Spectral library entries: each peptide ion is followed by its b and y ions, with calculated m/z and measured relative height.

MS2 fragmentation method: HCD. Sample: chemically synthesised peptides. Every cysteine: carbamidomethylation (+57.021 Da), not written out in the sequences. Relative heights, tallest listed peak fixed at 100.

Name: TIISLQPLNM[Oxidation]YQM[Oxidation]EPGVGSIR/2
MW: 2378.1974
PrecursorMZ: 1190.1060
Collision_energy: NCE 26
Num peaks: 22
215.139 30 b(2)+
328.223 15 b(3)+
415.255 19 b(4)+
432.257 25 y(4)+
528.339 13 b(5)+
531.325 4 y(5)+
656.398 13 b(6)+
685.399 73 y(7)+
814.442 17 y(8)+
862.411 84 y(15)++
926.440 20 y(16)++
961.477 13 y(9)+
982.982 4 y(17)++
1083.040 4 y(19)++
1089.536 16 y(10)+
1127.613 4 b(10)+
1252.599 14 y(11)+
1399.634 5 y(12)+
1513.677 13 y(13)+
1694.813 6 b(14)+
1723.814 100 y(15)+
1851.873 16 y(16)+

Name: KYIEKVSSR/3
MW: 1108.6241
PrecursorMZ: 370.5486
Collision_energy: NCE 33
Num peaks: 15
175.119 19 y(1)+
262.151 10 y(2)+
288.677 6 y(5)++
292.166 3 b(2)+
349.183 100 y(3)+
353.198 2 y(6)++
405.250 6 b(3)+
409.740 7 y(7)++
448.251 66 y(4)+
491.272 8 y(8)++
534.292 4 b(4)+
576.346 33 y(5)+
662.387 3 b(5)+
705.389 49 y(6)+
818.473 5 y(7)+

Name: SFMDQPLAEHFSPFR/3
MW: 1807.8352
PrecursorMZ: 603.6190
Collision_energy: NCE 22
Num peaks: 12
235.108 27 b(2)+
366.148 4 b(3)+
481.175 3 b(4)+
495.743 3 y(8)++
600.812 37 y(10)++
609.234 2 b(5)+
664.841 9 y(11)++
722.354 45 y(12)++
787.875 100 y(13)++
790.399 2 y(6)+
919.442 1 y(7)+
1200.616 3 y(10)+

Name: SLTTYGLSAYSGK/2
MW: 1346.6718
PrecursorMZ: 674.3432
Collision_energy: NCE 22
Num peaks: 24
147.113 1 y(1)+
201.123 47 b(2)+
204.134 6 y(2)+
291.166 16 y(3)+
302.171 24 b(3)+
403.219 9 b(4)+
454.230 11 y(4)+
473.237 6 y(9)++
523.761 3 y(10)++
525.267 12 y(5)+
566.282 9 b(5)+
574.285 46 y(11)++
612.299 35 y(6)+
623.304 5 b(6)+
630.827 2 y(12)++
725.383 16 y(7)+
736.388 6 b(7)+
782.404 100 y(8)+
823.420 2 b(8)+
945.468 60 y(9)+
1046.515 46 y(10)+
1057.520 2 b(10)+
1144.552 1 b(11)+
1147.563 54 y(11)+